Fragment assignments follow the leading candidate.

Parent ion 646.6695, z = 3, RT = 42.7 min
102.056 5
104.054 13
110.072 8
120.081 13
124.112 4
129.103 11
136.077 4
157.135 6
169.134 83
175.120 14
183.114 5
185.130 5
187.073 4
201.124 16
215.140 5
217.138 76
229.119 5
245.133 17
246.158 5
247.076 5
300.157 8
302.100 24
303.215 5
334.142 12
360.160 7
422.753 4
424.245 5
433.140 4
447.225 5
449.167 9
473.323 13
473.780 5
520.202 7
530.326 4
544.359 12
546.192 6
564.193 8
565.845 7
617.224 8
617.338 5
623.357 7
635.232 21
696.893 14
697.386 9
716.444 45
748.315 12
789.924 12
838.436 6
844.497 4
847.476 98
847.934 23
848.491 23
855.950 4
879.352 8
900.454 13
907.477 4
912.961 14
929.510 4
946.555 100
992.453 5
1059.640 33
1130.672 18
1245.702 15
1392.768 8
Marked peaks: 175.120 [y1 +R]; 303.215 [y2 +K]; 473.323 [y4 +GL]; 544.359 [y5 +A]; 716.444 [y7 +AT]; 847.476 [y8 +M]; 424.245 [y8^2]; 946.555 [y9 +V]; 473.780 [y9^2]; 1059.640 [y10 +I]; 530.326 [y10^2]; 1130.672 [y11 +A]; 565.845 [y11^2]; 1245.702 [y12 +D]; 623.357 [y12^2]; 1392.768 [y13 +F]; 696.893 [y13^2]; 789.924 [y15^2 +GE]; 912.961 [y17^2 +MD]; 245.133 [b2 +LM]; 360.160 [b3 +D]; 879.352 [b8]; 992.453 [b9 +I]; 838.436 [y16-H2O^2]; 217.138 [a2]; 157.135 [internal-AI-CO]; 185.130 [internal-AI]; 187.073 [internal-GE]; 247.076 [internal-MD]; 300.157 [internal-DAI]; 302.100 [internal-DGE]; 334.142 [internal-GEF]; 433.140 [internal-MDGE]; 447.225 [internal-FDAI]; 449.167 [internal-DGEF]; 102.056 [E immonium]; 104.054 [M immonium]; 120.081 [F immonium]
Best candidate: LMDGEFDAIVMATAGLKR, near certain
PTMs: none; Theoretical neutral mass: 1936.9751 Da; Mass error: +6.0 ppm; Matched intensity: 69%; Backbone bonds with an ion: 14 of 17; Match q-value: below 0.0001; Protein: Porphobilinogen deaminase (hemC, Q72AV0); Protein positions: 158-175; Observed mass: 1936.987 Da; Order taken from the database: G4-E5, A12-T13, G15-L16

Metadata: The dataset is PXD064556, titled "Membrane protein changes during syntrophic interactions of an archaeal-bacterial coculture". The study covers Nitratidesulfovibrio vulgaris str. Hildenborough and Methanococcus maripaludis S2. Proteins were proteolysed with trypsin. The mass spectrometer used was Orbitrap Exploris 480, with HCD as the fragmentation method.